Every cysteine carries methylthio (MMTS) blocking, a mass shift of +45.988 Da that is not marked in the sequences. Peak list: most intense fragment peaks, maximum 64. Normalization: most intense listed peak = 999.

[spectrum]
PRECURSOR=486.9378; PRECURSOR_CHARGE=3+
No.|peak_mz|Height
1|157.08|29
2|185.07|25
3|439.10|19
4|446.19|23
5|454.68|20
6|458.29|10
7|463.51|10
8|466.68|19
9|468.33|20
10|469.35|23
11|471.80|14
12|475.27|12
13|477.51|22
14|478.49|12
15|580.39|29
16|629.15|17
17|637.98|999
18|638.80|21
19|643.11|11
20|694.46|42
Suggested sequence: AIDNLLQGDLMKK
Certainty: high
Modified residues: none; Elemental formula: C63H111N17O20S; Theoretical neutral mass: 1457.7912 Da; Mass error: +0.3 ppm; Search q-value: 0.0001; Taxon: Bemisia tabaci; Neutral mass: 1457.792 Da; Residues the ladder does not order: N4-K13
Annotated peaks: 580.39 -> y10^2 | 637.98 -> y11^2 +D | 694.46 -> y12^2 +I | 185.07 -> b2 +AI | 157.08 -> a2

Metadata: The sample is from Bemisia tabaci. The sample: material: whole adult insects; medium: cotton seedlings. The enzyme used for digestion was trypsin. Instrument used: LTQ Orbitrap Velos. Fragment masses are of low resolution, good to about 0.5 m/z.